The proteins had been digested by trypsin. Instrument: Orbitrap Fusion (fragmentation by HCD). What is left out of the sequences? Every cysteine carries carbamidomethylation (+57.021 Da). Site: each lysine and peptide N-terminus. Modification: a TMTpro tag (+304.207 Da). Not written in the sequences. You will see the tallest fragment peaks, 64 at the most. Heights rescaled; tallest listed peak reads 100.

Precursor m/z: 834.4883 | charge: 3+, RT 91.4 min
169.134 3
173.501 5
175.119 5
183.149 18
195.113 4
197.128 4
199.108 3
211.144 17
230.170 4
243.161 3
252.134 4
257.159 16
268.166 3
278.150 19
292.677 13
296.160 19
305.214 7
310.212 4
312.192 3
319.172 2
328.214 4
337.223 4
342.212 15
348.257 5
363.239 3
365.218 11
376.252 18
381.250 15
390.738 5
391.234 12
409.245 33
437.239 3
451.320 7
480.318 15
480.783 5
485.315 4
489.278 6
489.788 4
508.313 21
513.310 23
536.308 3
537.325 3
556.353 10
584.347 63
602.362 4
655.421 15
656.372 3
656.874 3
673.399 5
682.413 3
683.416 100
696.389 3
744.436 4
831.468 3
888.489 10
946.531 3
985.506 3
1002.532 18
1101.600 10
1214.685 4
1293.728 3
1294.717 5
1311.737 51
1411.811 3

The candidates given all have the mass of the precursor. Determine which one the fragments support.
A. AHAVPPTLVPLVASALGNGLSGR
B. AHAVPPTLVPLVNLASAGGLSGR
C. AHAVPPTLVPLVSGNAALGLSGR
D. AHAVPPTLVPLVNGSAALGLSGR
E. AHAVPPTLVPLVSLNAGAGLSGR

D.

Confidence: high, 99%
Annotated peaks:
y1 175.12
y3 319.17
y5 489.28
y6 602.36
y7 673.40
y8 744.44
y9 831.47
y10 888.49
y11 1002.53
y12 1101.60
y13 1214.69
y14 1311.74
y14²⁺ 656.37
b1 376.25
b2 513.31
b2²⁺ 257.16
b3 584.35
b3²⁺ 292.68
b4 683.42
b4²⁺ 342.21
b5²⁺ 390.74
b7²⁺ 489.79
y11-NH3 985.51
y14-H2O 1293.73
y14-NH3 1294.72
b7-H2O²⁺ 480.78
b8-H2O²⁺ 537.33
a1 348.26
a2 485.32
a3 556.35
a4 655.42
VP-CO internal 169.13
PL-CO internal 183.15
PP internal 195.11
VP internal 197.13
PT internal 199.11
PL internal 211.14
AVP internal 268.17
PPT-H2O internal 278.15
PPT internal 296.16
LVP internal 310.21
PTL internal 312.19
AVPP internal 365.22
PPTL internal 409.25
PPTLV internal 508.31
intact tag 305.21
y14²⁺ M+1 656.87